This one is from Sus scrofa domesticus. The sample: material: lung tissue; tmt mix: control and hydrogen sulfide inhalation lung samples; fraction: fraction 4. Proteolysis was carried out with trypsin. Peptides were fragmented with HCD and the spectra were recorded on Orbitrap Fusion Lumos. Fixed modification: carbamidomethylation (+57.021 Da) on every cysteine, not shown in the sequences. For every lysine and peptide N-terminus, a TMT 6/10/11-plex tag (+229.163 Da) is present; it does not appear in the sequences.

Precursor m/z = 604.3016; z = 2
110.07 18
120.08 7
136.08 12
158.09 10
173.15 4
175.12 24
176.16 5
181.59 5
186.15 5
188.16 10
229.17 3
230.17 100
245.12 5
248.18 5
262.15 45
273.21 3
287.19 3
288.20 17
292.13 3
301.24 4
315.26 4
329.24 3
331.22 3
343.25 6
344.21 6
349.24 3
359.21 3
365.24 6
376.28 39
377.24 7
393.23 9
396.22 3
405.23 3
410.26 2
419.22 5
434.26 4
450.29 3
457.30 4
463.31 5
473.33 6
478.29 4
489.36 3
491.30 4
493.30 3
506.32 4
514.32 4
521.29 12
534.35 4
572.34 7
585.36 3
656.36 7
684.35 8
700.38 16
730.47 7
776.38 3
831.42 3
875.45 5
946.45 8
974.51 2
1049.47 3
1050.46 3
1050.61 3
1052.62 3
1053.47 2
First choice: YQYFDSR
Posterior probability: 99%
Modifications: only the fixed ones; Calculated mass: 1206.5872 Da; Error: +1.2 ppm; Cleavages seen: 6 of 6; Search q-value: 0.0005; Observed mass: 1206.589 Da; Order taken from the database: none
Assignments:
  120.08 imm F
  136.08 imm Y
  158.09 y1-NH3
  175.12 y1
  230.17 cleaved tag
  245.12 y2-NH3
  262.15 y2
  365.24 a1
  393.23 b1
  493.30 a2
  521.29 b2
  656.36 a3
  684.35 b3
  831.42 b4
  946.45 b5